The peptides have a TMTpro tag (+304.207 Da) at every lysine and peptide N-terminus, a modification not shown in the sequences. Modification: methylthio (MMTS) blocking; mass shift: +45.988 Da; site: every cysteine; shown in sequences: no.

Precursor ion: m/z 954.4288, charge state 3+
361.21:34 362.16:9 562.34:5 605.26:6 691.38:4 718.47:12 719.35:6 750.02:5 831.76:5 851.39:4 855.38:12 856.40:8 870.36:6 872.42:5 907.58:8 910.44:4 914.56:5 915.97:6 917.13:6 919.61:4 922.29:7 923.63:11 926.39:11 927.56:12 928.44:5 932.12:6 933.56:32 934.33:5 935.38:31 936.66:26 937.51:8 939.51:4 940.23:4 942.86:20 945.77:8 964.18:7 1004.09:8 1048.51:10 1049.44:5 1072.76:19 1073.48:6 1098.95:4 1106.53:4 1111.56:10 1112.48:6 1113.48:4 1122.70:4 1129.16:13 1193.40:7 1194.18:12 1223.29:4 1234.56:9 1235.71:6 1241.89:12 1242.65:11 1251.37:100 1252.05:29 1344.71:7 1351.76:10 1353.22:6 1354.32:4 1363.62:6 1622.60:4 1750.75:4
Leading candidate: GAEEEDLGEEEEEGQAHLEDWR [99%]
Modified residues: only the fixed ones | Monoisotopic mass: 2860.2596 Da | Mass error: +1.7 ppm | Intensity explained: 51% | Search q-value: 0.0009 | Protein's organism: Homo sapiens | Observed mass: 2860.265 Da | Order not shown by the fragments: G1-E3, E5-D6, G8-E9, G14-Q15, E19-D20, W21-R22
Interpreted peaks:
1251.37,b20++
361.21,y2+
935.38,b6+
1072.76,b17++
1129.16,b18++
718.47,y5+
855.38,y6+
926.39,y7+
1048.51,b7+
1111.56,y9+
1234.56,b9+
856.40,y6+ M+1
1004.09,b16++
907.58,y15++
964.18,y16++
1363.62,b10+
605.26,y4+
719.35,y5+ M+1
1112.48,y9+ M+1
1235.71,b9+ M+1
1049.44,b7+ M+1
750.02,y12++
562.34,b3+
691.38,b4+
1750.75,b13+

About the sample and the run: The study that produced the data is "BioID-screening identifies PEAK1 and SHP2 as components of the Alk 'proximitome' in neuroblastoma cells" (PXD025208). Sample from Homo sapiens. Sample details: strain: neuroblastoma cell line expressing inducible ALK-BirA*; material: cells; extract: streptavidin pull-down of biotinylated proteins. Proteolysis: trypsin. MS2 spectra: CID, acquired on Orbitrap Fusion Lumos. Low-resolution MS/MS; allow 0.5 m/z on fragment masses.